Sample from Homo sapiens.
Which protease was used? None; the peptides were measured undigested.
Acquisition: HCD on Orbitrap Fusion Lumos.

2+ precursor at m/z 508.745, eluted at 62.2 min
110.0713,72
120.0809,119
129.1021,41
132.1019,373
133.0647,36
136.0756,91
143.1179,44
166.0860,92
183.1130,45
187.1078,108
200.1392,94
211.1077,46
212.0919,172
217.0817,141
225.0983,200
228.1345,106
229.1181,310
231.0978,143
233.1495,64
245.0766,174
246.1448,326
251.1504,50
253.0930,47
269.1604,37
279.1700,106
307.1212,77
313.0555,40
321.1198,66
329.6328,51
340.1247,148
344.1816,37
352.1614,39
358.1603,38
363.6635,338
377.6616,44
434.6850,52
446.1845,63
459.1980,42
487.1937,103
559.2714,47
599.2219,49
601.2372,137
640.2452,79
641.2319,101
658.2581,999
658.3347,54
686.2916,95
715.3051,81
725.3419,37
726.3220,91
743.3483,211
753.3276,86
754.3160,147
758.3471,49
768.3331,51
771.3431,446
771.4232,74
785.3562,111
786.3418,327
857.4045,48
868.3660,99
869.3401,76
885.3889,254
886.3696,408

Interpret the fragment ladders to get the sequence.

The precursor is at m/z 508.745, its charge is 2+, and its neutral mass is 1015.475 Da.

b ladder (N-terminus first), start = proton (1.007):
b2 225.0983: +224.0910 = possibly H + S
b3 340.1247: +115.0264 = D
b4 487.1937: +147.0690 = F
b5 601.2372: +114.0435 = N
b6 658.2581: +57.0209 = G
b7 771.3431: +113.0850 = L/I
b8 885.3889: +114.0458 = N
Last b -> MH+ - H2O (whole peptide): 113.08 = L/I

Reading, N- to C-terminus: <gap 224.0910>DFNGLNL (unresolved stretches are given as masses). L = Leu or Ile.

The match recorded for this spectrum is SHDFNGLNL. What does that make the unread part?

SH accounts for the 224.0910 gap (calc. 224.091).
Whole peptide: calculated 1015.472 Da, measured 1015.475.

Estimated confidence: 99%
Peak identities: 110.0713 = imm(H), 120.0809 = imm(F), 132.1019 = y1, 225.0983 = b2, 228.1345 = y2-H2O, 229.1181 = y2-NH3, 246.1448 = y2, 253.0930 = int(HD), 321.1198 = b6-NH3++, 329.6328 = b6++, 340.1247 = b3, 377.6616 = b7-NH3++, 434.6850 = b8-NH3++, 459.1980 = a4, 487.1937 = b4, 601.2372 = b5, 640.2452 = b6-H2O, 641.2319 = b6-NH3, 658.2581 = b6, 743.3483 = a7, 753.3276 = b7-H2O, 754.3160 = b7-NH3, 771.3431 = b7, 868.3660 = b8-NH3, 885.3889 = b8